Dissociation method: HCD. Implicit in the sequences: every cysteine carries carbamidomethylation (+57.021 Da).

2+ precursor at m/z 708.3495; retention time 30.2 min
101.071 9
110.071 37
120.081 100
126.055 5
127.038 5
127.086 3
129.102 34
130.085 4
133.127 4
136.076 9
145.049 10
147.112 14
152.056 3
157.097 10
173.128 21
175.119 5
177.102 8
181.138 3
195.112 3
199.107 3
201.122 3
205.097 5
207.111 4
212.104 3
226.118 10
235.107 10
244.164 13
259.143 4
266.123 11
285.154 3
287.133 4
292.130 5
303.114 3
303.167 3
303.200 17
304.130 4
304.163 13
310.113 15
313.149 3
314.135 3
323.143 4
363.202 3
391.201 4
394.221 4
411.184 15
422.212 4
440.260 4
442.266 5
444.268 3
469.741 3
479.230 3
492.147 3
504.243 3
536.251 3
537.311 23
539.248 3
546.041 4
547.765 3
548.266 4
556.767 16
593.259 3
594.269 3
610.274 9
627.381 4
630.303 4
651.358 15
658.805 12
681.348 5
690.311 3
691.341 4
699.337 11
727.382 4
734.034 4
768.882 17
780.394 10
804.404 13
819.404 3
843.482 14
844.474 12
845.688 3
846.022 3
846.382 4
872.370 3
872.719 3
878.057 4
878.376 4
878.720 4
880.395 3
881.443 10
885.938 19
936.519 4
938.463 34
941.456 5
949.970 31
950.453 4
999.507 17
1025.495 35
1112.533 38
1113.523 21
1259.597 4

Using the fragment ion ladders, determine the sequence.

Given a precursor m/z of 708.3495 and a charge of 2+, the neutral mass equals 1414.684 Da.

Beginning at water plus a proton (19.018), read the y ions from the C-terminus:
y1 147.112: +128.094 = K
y 303.200: +156.088 = perhaps R, or G + V (order unknown)
y 440.260: +137.060 = H
y 537.311: +97.051 = P
y 651.358: +114.047 = N
y 780.394: +129.036 = E
y 881.443: +101.049 = T
y 938.463: +57.020 = G
y 1025.495: +87.032 = S
y 1112.533: +87.038 = S
y 1259.597: +147.064 = F
Last y ion to MH+: 156.09 = perhaps R, or G + V (order unknown)

Series: b; read from: N-terminus; start: a proton (1.007):
b 157.097: +156.090 = perhaps R, or G + V (order unknown)
b 304.163: +147.066 = F
b 391.201: +87.038 = S

These steps get as far as [156.090 Da]FSSGTENPH[156.088 Da]K, leaving the gaps open.

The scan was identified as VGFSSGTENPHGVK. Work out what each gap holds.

VG weighs 156.090, for the gap of 156.090.
GV weighs 156.090, for the gap of 156.088.
The peptide's calculated mass is 1414.684 Da.

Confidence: 99%
Annotation: 110.071 is H immonium, 120.081 is F immonium, 129.102 is a2, 130.085 is y1-NH3, 147.112 is y1, 157.097 is b2, 177.102 is GF-CO internal, 205.097 is GF internal, 207.111 is FS-CO internal, 212.104 is NP internal, 235.107 is FS internal, 292.130 is GFS internal, 303.200 is y3, 304.163 is b3, 363.202 is a4, 391.201 is b4, 440.260 is y4, 469.741 is y9(2+), 504.243 is y10-H2O(2+), 537.311 is y5, 547.765 is y11-H2O(2+), 548.266 is y11-H2O(2+) isotope, 556.767 is y11(2+), 630.303 is y12(2+), 651.358 is y6, 658.805 is y13(2+), 699.337 is prec-H2O(2+), 780.394 is y7, 881.443 is y8, 938.463 is y9, 1025.495 is y10, 1112.533 is y11, 1259.597 is y12